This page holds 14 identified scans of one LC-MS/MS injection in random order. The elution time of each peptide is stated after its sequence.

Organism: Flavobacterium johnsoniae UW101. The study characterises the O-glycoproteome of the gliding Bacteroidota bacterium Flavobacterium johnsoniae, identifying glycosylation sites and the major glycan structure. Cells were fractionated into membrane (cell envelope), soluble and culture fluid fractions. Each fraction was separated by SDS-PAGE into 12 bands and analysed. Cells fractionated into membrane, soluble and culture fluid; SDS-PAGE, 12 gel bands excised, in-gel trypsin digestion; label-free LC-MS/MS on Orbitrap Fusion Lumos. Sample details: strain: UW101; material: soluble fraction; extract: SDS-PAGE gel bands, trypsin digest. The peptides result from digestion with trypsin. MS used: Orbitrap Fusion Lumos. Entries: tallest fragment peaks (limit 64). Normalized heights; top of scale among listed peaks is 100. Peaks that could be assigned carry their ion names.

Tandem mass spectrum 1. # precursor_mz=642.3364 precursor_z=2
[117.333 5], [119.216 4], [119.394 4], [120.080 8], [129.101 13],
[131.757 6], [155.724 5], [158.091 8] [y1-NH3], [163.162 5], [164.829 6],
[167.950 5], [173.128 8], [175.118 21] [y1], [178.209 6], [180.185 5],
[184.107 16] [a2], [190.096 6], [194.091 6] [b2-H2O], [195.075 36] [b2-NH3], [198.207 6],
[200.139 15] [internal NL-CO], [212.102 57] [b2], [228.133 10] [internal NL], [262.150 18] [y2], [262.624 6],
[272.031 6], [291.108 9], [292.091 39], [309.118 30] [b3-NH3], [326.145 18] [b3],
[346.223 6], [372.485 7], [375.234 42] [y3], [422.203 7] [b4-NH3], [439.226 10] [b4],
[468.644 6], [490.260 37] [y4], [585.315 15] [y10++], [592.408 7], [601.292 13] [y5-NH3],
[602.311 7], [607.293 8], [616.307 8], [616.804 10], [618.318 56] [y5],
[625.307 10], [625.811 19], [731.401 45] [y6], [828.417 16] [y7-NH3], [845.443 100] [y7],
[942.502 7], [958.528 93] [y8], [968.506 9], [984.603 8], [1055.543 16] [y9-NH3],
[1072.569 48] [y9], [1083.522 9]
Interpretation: NPNLNLQDLSR
Conf.: 0.99
RT: 31.8 min

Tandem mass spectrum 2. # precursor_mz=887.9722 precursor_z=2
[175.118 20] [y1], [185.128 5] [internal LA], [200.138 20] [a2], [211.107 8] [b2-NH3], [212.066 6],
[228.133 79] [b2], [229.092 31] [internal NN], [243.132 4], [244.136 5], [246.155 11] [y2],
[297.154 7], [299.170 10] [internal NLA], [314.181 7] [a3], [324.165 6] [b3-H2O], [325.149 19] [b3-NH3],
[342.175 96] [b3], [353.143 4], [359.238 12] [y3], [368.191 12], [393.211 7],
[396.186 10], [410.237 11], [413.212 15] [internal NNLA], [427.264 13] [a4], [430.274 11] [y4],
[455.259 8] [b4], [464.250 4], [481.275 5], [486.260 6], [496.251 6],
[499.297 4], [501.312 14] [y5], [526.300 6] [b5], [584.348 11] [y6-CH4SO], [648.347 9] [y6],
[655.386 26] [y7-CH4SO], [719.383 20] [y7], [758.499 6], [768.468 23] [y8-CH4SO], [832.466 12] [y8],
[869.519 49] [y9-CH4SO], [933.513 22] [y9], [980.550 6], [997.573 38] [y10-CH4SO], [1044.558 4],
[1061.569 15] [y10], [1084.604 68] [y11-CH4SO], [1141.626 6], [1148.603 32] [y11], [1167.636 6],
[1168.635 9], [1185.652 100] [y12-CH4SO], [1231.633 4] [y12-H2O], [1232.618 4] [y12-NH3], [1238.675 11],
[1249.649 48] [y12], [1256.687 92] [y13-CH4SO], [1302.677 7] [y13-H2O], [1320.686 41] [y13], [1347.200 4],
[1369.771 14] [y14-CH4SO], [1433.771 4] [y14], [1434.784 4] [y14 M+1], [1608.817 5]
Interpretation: INNLATSQTLAM[+15.9949]AALAR
Conf.: 0.99
RT: 34.8 min

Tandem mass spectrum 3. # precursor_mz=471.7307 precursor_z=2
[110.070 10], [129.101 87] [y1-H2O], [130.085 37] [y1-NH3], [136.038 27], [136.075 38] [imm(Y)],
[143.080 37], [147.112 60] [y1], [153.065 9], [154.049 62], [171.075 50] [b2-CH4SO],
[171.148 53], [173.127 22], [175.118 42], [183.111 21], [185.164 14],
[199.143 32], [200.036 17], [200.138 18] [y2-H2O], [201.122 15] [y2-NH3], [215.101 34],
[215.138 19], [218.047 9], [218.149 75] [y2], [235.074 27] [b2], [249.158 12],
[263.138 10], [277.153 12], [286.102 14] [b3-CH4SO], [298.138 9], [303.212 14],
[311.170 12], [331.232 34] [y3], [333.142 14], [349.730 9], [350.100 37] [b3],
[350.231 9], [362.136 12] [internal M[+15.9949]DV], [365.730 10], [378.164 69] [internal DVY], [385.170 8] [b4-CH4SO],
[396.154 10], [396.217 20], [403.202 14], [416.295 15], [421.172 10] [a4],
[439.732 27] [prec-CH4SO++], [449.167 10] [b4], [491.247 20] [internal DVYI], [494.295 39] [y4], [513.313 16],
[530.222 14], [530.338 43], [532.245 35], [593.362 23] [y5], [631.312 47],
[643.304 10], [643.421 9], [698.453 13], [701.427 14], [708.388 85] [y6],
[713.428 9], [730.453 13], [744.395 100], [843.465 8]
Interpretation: SM[+15.9949]DVYIAK
Conf.: 0.99
RT: 23.6 min

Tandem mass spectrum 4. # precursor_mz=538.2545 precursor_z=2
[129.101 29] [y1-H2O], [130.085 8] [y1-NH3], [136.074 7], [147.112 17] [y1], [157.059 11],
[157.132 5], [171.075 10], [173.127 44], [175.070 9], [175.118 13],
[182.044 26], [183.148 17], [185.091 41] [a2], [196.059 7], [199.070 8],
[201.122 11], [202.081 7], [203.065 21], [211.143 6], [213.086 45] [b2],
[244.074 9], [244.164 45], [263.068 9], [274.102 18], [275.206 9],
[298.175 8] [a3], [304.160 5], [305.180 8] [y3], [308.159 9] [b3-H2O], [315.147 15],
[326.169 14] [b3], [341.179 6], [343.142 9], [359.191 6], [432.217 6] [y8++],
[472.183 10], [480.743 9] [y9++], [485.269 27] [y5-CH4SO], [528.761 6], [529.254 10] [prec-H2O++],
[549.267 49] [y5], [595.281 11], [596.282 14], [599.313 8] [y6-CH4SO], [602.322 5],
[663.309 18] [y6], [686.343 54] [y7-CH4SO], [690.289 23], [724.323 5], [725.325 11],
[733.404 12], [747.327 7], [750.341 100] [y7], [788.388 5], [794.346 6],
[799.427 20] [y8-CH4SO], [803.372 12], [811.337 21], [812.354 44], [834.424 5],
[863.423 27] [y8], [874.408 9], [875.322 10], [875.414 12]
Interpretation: DPISNPM[+15.9949]GTK
Conf.: 0.99
RT: 21.3 min

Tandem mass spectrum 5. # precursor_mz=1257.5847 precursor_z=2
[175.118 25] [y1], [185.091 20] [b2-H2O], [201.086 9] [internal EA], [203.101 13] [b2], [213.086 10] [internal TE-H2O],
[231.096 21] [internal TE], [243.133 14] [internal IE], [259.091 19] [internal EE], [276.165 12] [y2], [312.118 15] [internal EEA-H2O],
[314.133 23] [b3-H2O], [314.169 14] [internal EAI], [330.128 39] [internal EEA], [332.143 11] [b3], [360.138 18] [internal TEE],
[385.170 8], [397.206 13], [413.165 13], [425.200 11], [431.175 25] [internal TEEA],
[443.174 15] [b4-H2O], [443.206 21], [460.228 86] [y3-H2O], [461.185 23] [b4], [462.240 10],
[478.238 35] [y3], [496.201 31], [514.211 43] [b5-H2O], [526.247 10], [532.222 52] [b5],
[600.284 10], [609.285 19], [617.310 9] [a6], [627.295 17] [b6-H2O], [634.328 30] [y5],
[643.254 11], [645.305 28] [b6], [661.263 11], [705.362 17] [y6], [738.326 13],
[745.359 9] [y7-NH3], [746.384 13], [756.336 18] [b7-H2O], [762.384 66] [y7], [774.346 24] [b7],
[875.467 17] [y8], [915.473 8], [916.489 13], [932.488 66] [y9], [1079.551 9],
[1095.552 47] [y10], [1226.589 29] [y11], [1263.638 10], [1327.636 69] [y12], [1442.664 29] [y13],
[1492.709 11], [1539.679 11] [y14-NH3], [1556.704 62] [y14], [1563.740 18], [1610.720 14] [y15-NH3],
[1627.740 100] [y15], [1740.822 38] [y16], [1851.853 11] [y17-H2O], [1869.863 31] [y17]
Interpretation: TTEEAIEIANDTMYGLGAGVW[+15.9949]TR
Conf.: 0.99
RT: 44.3 min

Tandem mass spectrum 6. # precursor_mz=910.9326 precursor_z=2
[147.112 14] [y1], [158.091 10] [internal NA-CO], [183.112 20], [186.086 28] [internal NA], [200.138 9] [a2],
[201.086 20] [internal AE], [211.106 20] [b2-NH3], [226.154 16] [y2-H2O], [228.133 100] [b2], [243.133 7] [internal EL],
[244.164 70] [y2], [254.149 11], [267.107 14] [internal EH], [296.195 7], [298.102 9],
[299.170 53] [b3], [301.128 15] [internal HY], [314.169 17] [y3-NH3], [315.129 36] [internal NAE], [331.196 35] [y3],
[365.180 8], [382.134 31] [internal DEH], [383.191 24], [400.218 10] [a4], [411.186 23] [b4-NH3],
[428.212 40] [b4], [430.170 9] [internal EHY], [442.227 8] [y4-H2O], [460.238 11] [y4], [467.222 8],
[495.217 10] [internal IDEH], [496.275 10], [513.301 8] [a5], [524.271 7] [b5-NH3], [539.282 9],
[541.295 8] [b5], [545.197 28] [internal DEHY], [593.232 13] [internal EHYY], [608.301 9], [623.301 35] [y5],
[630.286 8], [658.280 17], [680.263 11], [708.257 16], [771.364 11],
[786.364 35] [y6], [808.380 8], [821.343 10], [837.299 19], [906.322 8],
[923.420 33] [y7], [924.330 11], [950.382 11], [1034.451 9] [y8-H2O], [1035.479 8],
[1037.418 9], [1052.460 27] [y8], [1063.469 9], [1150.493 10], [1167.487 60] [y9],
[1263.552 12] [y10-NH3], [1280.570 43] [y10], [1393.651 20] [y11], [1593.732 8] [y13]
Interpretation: LNAELIDEHYYESPK
Conf.: 0.99
RT: 30.8 min

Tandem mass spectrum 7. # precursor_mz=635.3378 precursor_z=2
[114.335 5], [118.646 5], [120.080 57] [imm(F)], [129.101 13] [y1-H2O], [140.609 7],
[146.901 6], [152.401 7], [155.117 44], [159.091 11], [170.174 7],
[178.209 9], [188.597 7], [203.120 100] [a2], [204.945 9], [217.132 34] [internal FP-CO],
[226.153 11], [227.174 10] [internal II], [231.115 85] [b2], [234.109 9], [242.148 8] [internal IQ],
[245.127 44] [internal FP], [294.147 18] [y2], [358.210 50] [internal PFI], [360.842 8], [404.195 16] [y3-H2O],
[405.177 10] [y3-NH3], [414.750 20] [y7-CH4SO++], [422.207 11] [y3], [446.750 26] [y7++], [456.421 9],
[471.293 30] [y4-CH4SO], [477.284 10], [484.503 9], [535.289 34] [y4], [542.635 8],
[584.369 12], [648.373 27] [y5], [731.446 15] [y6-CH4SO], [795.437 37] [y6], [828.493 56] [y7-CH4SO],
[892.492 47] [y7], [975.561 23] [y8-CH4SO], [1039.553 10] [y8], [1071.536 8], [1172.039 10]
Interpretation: VMFPFIIQM[+15.9949]K
Conf.: 0.99
RT: 41.3 min

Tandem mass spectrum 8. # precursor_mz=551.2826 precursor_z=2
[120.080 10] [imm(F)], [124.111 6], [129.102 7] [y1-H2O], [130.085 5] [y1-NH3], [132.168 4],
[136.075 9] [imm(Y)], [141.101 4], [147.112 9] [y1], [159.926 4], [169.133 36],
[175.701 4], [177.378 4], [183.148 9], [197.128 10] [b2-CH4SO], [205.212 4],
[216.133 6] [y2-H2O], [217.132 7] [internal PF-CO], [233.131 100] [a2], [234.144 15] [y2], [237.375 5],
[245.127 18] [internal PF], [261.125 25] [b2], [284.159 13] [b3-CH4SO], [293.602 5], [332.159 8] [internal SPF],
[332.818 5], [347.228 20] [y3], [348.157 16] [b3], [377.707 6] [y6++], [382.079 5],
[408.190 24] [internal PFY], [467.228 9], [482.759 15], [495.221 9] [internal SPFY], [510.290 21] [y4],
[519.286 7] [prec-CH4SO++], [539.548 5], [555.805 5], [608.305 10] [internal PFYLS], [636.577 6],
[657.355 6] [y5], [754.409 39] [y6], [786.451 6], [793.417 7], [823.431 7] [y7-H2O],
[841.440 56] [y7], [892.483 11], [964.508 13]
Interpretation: M[+15.9949]ISPFYLSK
Conf.: 0.99
RT: 33.0 min

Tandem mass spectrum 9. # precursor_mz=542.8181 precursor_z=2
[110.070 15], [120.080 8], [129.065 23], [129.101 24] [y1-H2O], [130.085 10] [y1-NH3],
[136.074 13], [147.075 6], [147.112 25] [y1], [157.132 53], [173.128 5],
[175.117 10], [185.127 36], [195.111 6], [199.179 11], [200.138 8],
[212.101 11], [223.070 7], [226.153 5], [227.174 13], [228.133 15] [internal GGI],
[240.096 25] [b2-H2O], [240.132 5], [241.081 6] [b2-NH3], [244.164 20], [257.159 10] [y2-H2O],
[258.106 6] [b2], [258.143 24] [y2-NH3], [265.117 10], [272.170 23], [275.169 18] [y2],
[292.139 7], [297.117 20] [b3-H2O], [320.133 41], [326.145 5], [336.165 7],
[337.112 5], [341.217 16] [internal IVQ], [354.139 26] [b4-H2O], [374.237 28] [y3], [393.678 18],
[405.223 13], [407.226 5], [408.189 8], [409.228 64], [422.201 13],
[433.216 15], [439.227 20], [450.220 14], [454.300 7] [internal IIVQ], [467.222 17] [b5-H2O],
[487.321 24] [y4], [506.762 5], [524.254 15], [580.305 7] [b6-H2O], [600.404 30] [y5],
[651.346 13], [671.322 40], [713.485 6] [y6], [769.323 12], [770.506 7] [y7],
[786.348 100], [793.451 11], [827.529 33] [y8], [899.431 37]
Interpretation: EQGGIIIVQK
Conf.: 0.99
RT: 28.3 min

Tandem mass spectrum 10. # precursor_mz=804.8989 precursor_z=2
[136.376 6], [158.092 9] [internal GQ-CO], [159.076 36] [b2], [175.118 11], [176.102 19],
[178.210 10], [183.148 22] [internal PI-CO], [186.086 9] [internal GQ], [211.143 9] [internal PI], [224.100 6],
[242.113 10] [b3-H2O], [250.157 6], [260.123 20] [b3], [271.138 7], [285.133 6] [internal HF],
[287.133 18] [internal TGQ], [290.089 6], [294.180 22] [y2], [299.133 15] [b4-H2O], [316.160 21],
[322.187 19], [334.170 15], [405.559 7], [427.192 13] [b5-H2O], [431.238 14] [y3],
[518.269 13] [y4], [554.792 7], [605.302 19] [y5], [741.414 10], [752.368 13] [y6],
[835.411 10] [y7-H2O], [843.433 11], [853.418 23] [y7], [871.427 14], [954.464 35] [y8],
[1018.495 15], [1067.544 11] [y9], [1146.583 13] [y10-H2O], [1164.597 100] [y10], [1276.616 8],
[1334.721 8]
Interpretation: SATGQPITTFSSHFK
Conf.: 0.99
RT: 28.5 min

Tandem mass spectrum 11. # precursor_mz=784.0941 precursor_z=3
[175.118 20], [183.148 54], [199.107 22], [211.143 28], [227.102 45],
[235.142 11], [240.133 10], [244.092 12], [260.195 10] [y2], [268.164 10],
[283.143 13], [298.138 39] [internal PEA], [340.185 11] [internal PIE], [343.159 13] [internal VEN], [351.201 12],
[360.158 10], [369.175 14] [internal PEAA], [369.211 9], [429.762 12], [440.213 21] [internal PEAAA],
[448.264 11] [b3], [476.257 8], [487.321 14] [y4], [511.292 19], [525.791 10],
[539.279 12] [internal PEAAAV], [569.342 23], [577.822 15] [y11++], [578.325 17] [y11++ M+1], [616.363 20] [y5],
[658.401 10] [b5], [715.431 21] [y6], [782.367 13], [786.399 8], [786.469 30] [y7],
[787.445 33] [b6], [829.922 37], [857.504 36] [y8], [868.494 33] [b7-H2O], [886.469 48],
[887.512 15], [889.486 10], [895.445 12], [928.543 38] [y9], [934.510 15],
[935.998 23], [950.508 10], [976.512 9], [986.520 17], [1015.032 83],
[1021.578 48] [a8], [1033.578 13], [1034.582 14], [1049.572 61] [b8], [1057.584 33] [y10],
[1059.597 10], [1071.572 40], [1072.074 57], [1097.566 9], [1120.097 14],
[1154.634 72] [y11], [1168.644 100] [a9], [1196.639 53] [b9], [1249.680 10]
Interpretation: YKRPIEVYFPEAAAVENLLK
Conf.: 0.99
RT: 40.1 min

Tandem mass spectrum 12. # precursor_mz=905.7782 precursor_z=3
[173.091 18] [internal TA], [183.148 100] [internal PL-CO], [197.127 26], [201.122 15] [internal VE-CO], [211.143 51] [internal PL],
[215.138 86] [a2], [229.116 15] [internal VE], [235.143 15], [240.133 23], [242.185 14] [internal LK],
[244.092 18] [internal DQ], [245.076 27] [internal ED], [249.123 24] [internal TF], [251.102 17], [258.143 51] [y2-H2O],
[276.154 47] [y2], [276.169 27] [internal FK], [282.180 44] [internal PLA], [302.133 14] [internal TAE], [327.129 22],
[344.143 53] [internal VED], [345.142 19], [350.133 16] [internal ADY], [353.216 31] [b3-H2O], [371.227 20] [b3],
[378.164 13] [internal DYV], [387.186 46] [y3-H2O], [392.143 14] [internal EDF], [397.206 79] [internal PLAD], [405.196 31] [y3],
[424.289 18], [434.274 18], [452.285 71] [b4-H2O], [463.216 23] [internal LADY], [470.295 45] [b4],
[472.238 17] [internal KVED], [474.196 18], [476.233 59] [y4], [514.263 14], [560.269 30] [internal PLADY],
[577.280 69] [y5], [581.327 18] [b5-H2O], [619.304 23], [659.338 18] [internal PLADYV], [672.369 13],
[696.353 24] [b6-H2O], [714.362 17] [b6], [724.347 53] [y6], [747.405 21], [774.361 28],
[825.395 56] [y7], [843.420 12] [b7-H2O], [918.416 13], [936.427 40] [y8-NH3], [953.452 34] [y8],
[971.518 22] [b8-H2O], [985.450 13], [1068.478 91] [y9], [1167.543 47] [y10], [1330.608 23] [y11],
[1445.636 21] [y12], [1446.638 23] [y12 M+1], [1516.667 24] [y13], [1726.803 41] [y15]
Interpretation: ELKVEDFKPLADYVDQTFTAEEK
Conf.: 0.99
RT: 41.3 min

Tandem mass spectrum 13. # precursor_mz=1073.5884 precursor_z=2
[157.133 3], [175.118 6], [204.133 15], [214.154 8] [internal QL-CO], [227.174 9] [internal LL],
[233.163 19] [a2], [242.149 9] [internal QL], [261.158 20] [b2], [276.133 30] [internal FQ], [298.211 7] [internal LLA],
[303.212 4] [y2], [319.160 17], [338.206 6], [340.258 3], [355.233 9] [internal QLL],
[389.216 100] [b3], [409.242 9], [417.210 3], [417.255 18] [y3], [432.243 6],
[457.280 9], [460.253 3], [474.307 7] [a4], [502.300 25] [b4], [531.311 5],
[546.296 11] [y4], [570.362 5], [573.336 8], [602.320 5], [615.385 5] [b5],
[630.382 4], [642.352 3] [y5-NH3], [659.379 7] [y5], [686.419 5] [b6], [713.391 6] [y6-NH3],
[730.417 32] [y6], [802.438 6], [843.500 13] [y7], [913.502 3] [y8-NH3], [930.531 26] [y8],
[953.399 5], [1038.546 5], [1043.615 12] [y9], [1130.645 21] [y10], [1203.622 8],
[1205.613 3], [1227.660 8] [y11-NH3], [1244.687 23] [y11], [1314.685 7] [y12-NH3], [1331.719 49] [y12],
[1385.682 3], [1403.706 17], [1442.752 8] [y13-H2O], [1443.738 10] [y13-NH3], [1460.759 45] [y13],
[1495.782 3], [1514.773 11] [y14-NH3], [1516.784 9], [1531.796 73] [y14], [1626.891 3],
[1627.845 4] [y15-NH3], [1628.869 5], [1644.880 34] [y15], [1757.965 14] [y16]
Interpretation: IFQLLAESNSLSIALENRK
Conf.: 0.99
RT: 39.7 min

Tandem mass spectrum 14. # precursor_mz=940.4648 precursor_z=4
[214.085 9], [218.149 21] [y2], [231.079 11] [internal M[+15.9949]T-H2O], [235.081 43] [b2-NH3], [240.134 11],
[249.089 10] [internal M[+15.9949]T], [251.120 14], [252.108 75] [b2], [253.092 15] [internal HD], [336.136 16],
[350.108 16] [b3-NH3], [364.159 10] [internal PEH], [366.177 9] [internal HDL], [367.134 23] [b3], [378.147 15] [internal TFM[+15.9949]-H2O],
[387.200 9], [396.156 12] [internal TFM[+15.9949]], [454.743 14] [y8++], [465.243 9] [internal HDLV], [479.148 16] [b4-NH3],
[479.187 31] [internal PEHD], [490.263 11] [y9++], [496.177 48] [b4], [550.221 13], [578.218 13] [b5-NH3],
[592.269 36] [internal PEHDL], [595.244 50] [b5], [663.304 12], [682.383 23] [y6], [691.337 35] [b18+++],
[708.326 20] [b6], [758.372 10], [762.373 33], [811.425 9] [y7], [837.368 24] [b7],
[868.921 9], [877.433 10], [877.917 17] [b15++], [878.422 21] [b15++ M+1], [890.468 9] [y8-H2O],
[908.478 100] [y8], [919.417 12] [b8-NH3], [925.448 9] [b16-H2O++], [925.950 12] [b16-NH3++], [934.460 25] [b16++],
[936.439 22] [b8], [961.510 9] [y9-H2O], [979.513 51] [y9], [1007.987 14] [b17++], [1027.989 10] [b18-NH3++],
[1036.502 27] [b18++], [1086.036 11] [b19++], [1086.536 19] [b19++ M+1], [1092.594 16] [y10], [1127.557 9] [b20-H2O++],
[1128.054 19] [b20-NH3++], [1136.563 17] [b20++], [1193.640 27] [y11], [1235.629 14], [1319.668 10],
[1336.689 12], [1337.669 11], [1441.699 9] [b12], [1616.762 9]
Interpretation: NHDEVIEVFTTRPDTIFGVTFM[+15.9949]TLAPEHDLVAK
Conf.: 0.99
RT: 43.3 min